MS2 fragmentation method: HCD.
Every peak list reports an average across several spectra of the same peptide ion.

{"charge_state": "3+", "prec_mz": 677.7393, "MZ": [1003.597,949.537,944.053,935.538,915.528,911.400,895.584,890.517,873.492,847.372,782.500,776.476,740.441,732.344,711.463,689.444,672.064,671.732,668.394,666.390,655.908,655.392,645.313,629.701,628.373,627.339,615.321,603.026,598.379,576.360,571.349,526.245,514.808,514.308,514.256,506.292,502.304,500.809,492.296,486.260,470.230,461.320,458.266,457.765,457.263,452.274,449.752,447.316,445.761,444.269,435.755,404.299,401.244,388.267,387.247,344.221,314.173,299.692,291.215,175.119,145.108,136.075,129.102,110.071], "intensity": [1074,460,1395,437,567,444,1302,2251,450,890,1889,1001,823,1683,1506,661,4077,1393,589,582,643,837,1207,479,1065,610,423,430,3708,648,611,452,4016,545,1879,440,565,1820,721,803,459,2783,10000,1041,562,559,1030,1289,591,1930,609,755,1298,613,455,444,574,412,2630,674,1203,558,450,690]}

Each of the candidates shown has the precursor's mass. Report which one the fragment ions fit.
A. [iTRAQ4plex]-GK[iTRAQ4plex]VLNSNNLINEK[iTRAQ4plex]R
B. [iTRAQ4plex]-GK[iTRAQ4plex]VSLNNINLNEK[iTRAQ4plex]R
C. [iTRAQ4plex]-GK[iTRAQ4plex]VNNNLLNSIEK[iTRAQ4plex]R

Pick C, [iTRAQ4plex]-GK[iTRAQ4plex]VNNNLLNSIEK[iTRAQ4plex]R.

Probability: 99%
Annotation:
- cleaved tag, 145.108
- y1, 175.119
- b4²⁺, 344.221
- b5²⁺, 401.244
- y6²⁺, 445.761
- y2, 447.316
- b6-NH3²⁺, 449.752
- b6²⁺, 458.266
- y7²⁺, 502.304
- b7-NH3²⁺, 506.292
- b7²⁺, 514.808
- b8²⁺, 571.349
- y3, 576.360
- b9²⁺, 628.373
- precursor-H2O³⁺, 671.732
- precursor-NH3³⁺, 672.064
- y4, 689.444
- y5, 776.476
- y6-NH3, 873.492
- y6, 890.517
- b6, 915.528
- y7, 1003.597